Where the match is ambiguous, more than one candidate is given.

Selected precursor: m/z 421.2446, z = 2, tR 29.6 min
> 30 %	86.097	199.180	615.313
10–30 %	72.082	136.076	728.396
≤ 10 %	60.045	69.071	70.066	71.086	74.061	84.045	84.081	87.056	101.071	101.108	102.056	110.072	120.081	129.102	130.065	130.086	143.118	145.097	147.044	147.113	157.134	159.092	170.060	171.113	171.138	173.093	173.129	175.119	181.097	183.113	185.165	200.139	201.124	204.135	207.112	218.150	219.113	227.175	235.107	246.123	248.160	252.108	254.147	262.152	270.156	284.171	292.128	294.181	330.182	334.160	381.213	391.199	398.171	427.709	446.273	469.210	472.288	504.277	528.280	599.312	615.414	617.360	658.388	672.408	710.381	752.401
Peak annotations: 147.11 y1 +K; 218.15 y2 +A; 381.21 y3 +Y; 528.28 y4 +F; 615.31 y5 +S; 728.40 y6 +I; 227.18 b2 +II; 129.10 y1-18; 130.09 y1-17; 200.14 y2-18; 201.12 y2-17; 710.38 y6-18; 199.18 a2; 207.11 int. SF-28; 235.11 int. SF; 398.17 int. SFY; 469.21 int. SFYA; 60.05 imm S; 84.08 imm K-17; 86.10 imm L/I; 101.11 imm K; 120.08 imm F; 136.08 imm Y
Candidates:
#1 IISFYAK (99%)
PTMs: none; Chemical formula: C42H64N8O10; Precursor error: +0.1 ppm; Explained intensity: 69%; Cleavages seen: 6 of 6; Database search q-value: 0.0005; Precursor neutral mass: 840.475 Da

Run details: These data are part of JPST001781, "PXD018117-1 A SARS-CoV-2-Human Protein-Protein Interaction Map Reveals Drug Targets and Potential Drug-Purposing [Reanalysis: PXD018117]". Affinity-purification mass spectrometry was used to map physical interactions between 26 SARS-CoV-2 proteins, used as baits, and human host proteins in cultured human cells, to find druggable host factors. Proteolytic enzyme: trypsin. The instrument used was Q Exactive Plus.